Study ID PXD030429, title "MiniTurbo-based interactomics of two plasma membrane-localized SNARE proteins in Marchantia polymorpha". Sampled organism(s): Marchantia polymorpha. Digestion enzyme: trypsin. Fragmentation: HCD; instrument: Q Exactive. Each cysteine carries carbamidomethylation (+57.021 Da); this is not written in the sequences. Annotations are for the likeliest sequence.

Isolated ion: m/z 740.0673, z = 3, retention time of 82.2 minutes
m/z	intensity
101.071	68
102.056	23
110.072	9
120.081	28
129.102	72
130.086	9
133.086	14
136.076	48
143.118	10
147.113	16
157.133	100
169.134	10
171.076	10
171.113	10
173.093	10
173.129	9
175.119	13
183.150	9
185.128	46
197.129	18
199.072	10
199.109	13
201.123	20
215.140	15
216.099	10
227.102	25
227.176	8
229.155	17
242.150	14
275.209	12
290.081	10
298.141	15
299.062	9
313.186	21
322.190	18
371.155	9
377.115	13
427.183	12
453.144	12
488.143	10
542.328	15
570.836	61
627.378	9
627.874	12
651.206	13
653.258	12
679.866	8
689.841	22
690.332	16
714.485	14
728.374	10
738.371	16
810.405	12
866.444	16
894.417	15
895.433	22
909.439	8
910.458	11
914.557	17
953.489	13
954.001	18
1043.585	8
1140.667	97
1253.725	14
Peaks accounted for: y1 (147.113), y2 (275.209), y7 (714.485), y9 (914.557), y11 (1140.667), y11^2+ (570.836), y12 (1253.725), y12^2+ (627.378), y17^2+ (953.489), b2 (185.128), b3 (313.186), y1-18 (129.102), y1-17 (130.086), a2 (157.133), internal-PEA (298.141), internal-SCE (377.115), internal-PEAE (427.183), internal-CEY (453.144), immonium Q (101.071), immonium E (102.056), immonium Y (136.076), y12^2+ iso1 (627.874)
Possible peptides:
- ALQSCEYLLPEAEGLGIVKK (confidence 90%)
PTMs: only the fixed ones; Monoisotopic mass: 2217.1715 Da; Intensity explained: 56%; Bonds covered: 8 of 19; Observed mass: 2217.180 Da; Residues whose order the peaks leave open: A1-L2, S4-L8, P10-E11, A12-E13, G14-V18